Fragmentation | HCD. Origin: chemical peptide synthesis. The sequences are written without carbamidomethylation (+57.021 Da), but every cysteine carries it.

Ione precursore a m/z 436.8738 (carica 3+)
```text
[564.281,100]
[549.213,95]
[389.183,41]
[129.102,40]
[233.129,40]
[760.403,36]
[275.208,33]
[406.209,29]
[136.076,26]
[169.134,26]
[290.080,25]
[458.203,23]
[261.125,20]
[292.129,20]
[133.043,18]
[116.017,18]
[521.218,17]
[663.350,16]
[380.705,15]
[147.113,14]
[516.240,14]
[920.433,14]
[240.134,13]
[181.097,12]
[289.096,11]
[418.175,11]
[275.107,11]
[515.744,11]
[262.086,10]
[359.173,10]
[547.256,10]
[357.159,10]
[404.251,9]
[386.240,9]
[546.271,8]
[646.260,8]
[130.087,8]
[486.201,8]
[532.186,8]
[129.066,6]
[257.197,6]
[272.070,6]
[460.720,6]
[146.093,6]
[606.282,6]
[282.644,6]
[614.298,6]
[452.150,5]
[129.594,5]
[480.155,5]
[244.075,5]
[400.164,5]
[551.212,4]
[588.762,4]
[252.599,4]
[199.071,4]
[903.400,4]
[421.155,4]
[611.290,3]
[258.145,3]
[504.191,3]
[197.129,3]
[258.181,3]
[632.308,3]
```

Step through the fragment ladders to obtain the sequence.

With m/z 436.8738 and charge 3+, the precursor has a neutral mass of 1307.600 Da.

Here is the y series, read from the C-terminus and starting from water plus a proton (19.018):
y1 147.113: +128.095 = K
y2 275.208: +128.095 = K
y3 404.251: +129.043 = E
y4 564.281: +160.030 = C(+57.02)
y5 663.350: +99.069 = V
y6 760.403: +97.053 = P
y7 920.433: +160.030 = C(+57.02)
Final y -> MH+: 388.17 = residues not identified by this step

For the b series, read from the N-terminus and start from a proton (1.007):
b2 261.125: +260.118 = a gap that may be L/I + M(+15.99), or P + Y (this step gives no order)
b3 389.183: +128.058 = Q
b4 549.213: +160.030 = C(+57.02)
b5 646.260: +97.047 = P

Together the steps give [260.118 Da]QCPVCEKK, with each open stretch written as its mass.

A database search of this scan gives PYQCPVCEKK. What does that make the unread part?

Gap 260.118 -> PY (260.116)
The whole peptide comes to 1307.600 Da, against 1307.600 measured.

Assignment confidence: confident, 99%
Marked peaks: 147.113 y1+ +K, 275.208 y2+ +K, 404.251 y3+ +E, 564.281 y4+ +C, 282.644 y4++, 663.350 y5+ +V, 760.403 y6+ +P, 380.705 y6++, 920.433 y7+ +C, 460.720 y7++, 606.282 y9++ +YQ, 261.125 b2+ +PY, 389.183 b3+ +Q, 549.213 b4+ +C, 646.260 b5+ +P, 129.102 y1-H2O+, 130.087 y1-NH3+, 257.197 y2-H2O+, 258.181 y2-NH3+, 129.594 y2-NH3++, 386.240 y3-H2O+, 546.271 y4-H2O+, 547.256 y4-NH3+, 903.400 y7-NH3+, 515.744 y8-H2O++, 516.240 y8-NH3++, 532.186 b4-NH3+, 233.129 a2+, 521.218 a4+, 169.134 int. PV-CO, 197.129 int. PV, 240.134 int. EK-H2O, 258.145 int. EK, 262.086 int. CE-CO, 272.070 int. CE-H2O, 289.096 int. QC, 290.080 int. CE, 292.129 int. YQ, 357.159 int. CPV, 400.164 int. CEK-H2O, 418.175 int. CEK, 486.201 int. PVCE, 614.298 int. PVCEK, 133.043 imm C(cam), 136.076 imm Y